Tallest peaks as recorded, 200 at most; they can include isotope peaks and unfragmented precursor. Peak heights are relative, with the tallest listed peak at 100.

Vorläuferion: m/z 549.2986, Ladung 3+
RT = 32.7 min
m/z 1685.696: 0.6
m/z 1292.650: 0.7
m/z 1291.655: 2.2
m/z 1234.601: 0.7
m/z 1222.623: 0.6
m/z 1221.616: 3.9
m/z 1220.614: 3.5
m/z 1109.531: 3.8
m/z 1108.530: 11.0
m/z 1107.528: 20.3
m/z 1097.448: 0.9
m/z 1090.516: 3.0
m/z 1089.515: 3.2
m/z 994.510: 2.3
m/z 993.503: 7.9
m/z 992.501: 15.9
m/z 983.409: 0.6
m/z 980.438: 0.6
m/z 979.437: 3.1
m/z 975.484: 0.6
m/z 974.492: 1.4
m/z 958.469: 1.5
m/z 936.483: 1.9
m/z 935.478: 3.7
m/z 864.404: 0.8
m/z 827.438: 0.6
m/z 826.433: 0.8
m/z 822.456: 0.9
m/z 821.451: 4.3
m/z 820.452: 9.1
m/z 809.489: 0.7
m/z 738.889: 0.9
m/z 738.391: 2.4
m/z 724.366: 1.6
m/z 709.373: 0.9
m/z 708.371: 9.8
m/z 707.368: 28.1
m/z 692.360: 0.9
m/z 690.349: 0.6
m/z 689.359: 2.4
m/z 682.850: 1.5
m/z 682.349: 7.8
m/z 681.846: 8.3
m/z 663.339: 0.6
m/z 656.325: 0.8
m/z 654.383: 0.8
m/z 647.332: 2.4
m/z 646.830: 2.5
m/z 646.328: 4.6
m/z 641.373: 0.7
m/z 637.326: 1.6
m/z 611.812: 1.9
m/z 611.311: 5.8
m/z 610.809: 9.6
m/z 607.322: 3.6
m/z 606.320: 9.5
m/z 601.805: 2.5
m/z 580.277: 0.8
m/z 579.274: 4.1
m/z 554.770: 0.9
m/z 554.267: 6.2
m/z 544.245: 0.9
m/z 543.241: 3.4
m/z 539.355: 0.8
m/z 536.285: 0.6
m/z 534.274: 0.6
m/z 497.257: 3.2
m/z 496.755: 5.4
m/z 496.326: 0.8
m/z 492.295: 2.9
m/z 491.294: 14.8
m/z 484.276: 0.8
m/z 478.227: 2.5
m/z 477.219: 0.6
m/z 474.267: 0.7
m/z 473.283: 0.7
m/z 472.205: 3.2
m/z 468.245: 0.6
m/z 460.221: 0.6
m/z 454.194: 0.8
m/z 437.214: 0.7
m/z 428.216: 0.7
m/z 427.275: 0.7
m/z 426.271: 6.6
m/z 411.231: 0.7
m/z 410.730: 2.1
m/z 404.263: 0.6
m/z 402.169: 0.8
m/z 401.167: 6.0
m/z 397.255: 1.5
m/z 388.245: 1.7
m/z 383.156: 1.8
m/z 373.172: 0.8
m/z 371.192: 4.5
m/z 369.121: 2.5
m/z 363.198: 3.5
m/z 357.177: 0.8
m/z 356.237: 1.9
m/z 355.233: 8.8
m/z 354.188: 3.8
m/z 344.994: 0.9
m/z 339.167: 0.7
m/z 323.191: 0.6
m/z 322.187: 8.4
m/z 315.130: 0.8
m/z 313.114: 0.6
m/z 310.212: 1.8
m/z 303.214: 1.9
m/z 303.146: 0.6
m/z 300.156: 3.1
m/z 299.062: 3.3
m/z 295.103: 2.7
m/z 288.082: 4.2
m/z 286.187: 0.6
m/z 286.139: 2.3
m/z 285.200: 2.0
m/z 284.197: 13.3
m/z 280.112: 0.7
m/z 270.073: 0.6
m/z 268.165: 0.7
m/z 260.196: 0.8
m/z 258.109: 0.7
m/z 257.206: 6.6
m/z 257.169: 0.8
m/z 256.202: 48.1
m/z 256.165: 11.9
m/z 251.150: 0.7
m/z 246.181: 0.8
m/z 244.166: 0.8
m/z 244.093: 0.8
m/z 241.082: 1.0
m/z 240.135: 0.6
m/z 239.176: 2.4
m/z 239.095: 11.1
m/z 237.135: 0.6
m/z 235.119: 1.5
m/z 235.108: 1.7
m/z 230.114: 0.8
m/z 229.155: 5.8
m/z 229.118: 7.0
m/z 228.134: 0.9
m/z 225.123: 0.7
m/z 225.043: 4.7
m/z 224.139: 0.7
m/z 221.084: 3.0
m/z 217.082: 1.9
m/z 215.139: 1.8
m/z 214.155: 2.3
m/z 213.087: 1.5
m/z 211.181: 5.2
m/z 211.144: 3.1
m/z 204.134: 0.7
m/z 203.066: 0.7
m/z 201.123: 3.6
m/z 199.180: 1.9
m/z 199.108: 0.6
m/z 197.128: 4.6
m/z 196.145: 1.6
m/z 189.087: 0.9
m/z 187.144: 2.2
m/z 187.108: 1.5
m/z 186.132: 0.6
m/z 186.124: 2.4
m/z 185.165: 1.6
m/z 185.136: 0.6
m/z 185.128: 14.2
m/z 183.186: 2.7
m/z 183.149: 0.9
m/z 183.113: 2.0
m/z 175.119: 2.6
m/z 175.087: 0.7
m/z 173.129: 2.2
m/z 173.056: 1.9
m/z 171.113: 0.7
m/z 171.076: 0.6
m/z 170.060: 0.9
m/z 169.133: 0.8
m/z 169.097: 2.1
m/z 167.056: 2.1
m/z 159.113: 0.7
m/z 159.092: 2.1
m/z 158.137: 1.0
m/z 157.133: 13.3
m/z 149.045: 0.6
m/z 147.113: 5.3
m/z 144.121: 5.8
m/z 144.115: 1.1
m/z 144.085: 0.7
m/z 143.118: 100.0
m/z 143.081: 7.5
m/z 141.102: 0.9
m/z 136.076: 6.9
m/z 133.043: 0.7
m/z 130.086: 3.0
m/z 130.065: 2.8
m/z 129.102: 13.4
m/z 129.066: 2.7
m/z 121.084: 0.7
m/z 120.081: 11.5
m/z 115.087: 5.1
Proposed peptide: [Carbamidomethyl]-ILAALDGDITDSTRK
Confidence: 85%
Close rivals: none of these (confidence 15%)
Modified residues: carbamidomethylation on the N-terminus
Elemental formula: C69H120N20O26
Theoretical neutral mass: 1644.8683 Da
Error: +3.5 ppm
Matched intensity: 76%
Cleavages seen: 14 of 14
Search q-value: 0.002
From protein: Membrane-associated protease 1 (RIL182_02785, C7GEE9)
Position in protein: 50-64
Organism: Roseburia intestinalis
Measured neutral mass: 1644.874 Da
Order taken from the database: none
Peak identities:
  115.087 int(AA-CO)
  129.102 y1-H2O
  130.086 y1-NH3
  143.081 int(AA)
  143.118 a1
  144.085 int(AA) isotope
  144.121 a1 isotope
  147.113 y1
  157.133 int(LA-CO)
  158.137 int(LA-CO) isotope
  171.076 int(ST-H2O)
  171.113 b1
  173.056 int(DG)
  185.128 int(LA)
  187.144 int(IT-CO)
  189.087 int(ST)
  197.128 int(IT-H2O)
  201.123 int(LD-CO)
  203.066 int(DS)
  215.139 int(IT)
  217.082 int(TD)
  229.118 int(LD)
  256.165 int(LAA)
  256.202 a2
  257.169 int(LAA) isotope
  257.206 a2 isotope
  284.197 b2
  285.200 b2 isotope
  286.139 int(LDG)
  286.187 y2-NH3
  288.082 int(DGD)
  300.156 int(ALD)
  303.214 y2
  354.188 y6 2+
  355.233 b3
  356.237 b3 isotope
  357.177 int(ALDG)
  371.192 int(AALD)
  401.167 int(LDGD)
  402.169 int(LDGD) isotope
  404.263 y3
  410.730 y7 2+
  411.231 y7 2+ isotope
  426.271 b4
  427.275 b4 isotope
  468.245 y8 2+
  473.283 y4-H2O
  474.267 y4-NH3
  491.294 y4
  492.295 y4 isotope
  496.755 y9 2+
  497.257 y9 2+ isotope
  539.355 b5
  554.267 y10 2+
  554.770 y10 2+ isotope
  601.805 y11-H2O 2+
  606.320 y5
  607.322 y5 isotope
  610.809 y11 2+
  611.311 y11 2+ isotope
  611.812 y11 2+ 2nd isotope
  637.326 y12-H2O 2+
  646.328 y12 2+
  646.830 y12 2+ isotope
  647.332 y12 2+ 2nd isotope
  654.383 b6
  681.846 y13 2+
  682.349 y13 2+ isotope
  682.850 y13 2+ 2nd isotope
  689.359 y6-H2O
  707.368 y6
  708.371 y6 isotope
  709.373 y6 2nd isotope
  738.391 y14 2+
  738.889 y14 2+ isotope
  820.452 y7
  821.451 y7 isotope
  822.456 y7 2nd isotope
  826.433 b8
  827.438 b8 isotope
  935.478 y8
  936.483 y8 isotope
  974.492 y9-H2O
  992.501 y9
  993.503 y9 isotope
  994.510 y9 2nd isotope
  1089.515 y10-H2O
  1090.516 y10-H2O isotope
  1107.528 y10
  1108.530 y10 isotope
  1109.531 y10 2nd isotope
  1220.614 y11
  1221.616 y11 isotope
  1222.623 y11 2nd isotope
  1291.655 y12
  1292.650 y12 isotope

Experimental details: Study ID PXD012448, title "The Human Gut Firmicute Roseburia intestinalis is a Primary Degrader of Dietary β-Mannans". Species sampled: Roseburia intestinalis L1-82. Mid-exponential cultures; bead-beating lysis, TCA precipitation, SDS-PAGE cut into five slices, in-gel tryptic digestion, C18 ZipTip desalting; nanoLC-MS/MS on Q Exactive; MaxQuant label-free quantification. Sample details: strain: L1-82; genome: PRJNA30005; medium: YCFA with 0.5% acetylated galactoglucomannan; time: mid-exponential phase. The peptides come from proteins digested with trypsin. The measurements used Q Exactive as the mass spectrometer and HCD for fragmentation.